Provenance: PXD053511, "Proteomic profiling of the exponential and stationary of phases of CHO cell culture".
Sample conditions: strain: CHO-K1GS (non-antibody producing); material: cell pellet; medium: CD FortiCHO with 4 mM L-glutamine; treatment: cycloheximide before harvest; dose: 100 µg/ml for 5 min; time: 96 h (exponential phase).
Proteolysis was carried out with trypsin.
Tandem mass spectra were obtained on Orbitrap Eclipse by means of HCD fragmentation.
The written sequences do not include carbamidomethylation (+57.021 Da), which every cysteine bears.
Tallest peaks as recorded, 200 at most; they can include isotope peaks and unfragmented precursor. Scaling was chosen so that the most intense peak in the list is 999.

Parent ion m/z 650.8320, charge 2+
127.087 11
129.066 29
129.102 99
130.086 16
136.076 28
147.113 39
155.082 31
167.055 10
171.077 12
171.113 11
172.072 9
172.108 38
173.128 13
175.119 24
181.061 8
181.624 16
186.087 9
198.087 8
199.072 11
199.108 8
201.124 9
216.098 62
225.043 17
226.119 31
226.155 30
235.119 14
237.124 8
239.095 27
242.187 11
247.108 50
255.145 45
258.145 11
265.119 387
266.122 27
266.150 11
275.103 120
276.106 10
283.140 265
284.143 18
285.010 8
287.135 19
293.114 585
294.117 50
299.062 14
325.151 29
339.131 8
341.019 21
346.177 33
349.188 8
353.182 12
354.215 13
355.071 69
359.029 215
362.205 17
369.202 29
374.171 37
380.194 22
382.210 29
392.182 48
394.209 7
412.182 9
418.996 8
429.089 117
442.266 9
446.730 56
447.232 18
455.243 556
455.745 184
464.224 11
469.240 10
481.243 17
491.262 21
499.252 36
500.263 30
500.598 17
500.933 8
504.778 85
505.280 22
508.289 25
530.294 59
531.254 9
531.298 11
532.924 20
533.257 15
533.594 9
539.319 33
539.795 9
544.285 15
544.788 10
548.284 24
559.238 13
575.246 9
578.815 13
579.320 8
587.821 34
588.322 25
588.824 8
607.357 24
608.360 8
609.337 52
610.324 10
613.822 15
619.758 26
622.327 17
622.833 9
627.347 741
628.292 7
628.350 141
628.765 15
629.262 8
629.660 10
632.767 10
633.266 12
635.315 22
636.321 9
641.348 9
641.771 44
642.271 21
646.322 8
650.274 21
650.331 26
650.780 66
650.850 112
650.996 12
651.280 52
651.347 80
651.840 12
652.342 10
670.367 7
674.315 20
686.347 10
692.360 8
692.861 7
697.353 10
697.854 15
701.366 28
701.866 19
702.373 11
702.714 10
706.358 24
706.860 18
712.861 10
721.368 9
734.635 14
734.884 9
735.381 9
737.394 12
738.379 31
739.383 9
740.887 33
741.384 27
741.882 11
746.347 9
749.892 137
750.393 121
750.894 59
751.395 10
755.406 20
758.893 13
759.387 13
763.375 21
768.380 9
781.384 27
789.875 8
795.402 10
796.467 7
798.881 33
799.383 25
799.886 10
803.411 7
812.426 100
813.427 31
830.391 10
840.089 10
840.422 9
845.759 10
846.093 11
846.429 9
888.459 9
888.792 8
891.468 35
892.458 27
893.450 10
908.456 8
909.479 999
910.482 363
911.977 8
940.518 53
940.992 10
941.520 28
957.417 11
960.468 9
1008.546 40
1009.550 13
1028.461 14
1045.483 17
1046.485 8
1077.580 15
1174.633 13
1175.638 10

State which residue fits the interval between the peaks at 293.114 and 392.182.
Subtraction gives 99.068, which matches the residue mass of valine (V) (99.068).

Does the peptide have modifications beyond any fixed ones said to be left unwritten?
No, nothing to report.

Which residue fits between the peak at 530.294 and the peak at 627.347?
The spacing of 97.053 matches proline (P), whose residue mass is 97.053.

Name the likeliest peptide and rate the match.
EYVPGQPPASQK
Match confidence: 0.99

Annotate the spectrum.
| m/z | ion |
|---|---|
| 147.113 | y1+ |
| 362.205 | y3+ |
| 530.294 | y5+ |
| 627.347 | y6+ |
| 755.406 | y7+ |
| 812.426 | y8+ |
| 909.479 | y9+ |
| 455.243 | y9++ |
| 1008.546 | y10+ |
| 504.778 | y10++ |
| 293.114 | b2+ |
| 392.182 | b3+ |
| 674.315 | b6+ |
| 129.102 | y1-H2O+ |
| 130.086 | y1-NH3+ |
| 258.145 | y2-NH3+ |
| 609.337 | y6-H2O+ |
| 610.324 | y6-NH3+ |
| 737.394 | y7-H2O+ |
| 738.379 | y7-NH3+ |
| 369.202 | y7-H2O++ |
| 795.402 | y8-NH3+ |
| 891.468 | y9-H2O+ |
| 892.458 | y9-NH3+ |
| 446.730 | y9-NH3++ |
| 275.103 | b2-H2O+ |
| 374.171 | b3-H2O+ |
| 265.119 | a2+ |
| 646.322 | a6+ |
| 127.087 | PG-CO internal |
| 155.082 | PG internal |
| 186.087 | GQ internal |
| 198.087 | SQ-H2O internal |
| 216.098 | SQ internal |
| 226.119 | QP internal |
| 266.150 | PPA internal |
| 283.140 | PGQ internal |
| 287.135 | ASQ internal |
| 353.182 | PPAS internal |
| 380.194 | PGQP internal |
| 382.210 | VPGQ internal |
| 394.209 | QPPA internal |
| 481.243 | PPASQ internal |
| 548.284 | PGQPPA internal |
| 136.076 | imm(Y) |
| 266.122 | a2+ M+1 |
| 276.106 | b2-H2O+ M+1 |
| 284.143 | PGQ internal M+1 |
| 294.117 | b2+ M+1 |
| 447.232 | y9-NH3++ M+1 |
| 455.745 | y9++ M+1 |
| 505.280 | y10++ M+1 |
| 531.298 | y5+ M+1 |
| 628.350 | y6+ M+1 |
| 739.383 | y7-NH3+ M+1 |
| 813.427 | y8+ M+1 |
| 910.482 | y9+ M+1 |
| 1009.550 | y10+ M+1 |

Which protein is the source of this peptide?
Bifunctional glutamate/proline--tRNA ligase (EPRS1, Q7SIA2), residues 870 to 881 (shared; other genes: 1).

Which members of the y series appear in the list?
y1, y3, y5, y6, y7, y8, y9 and y10.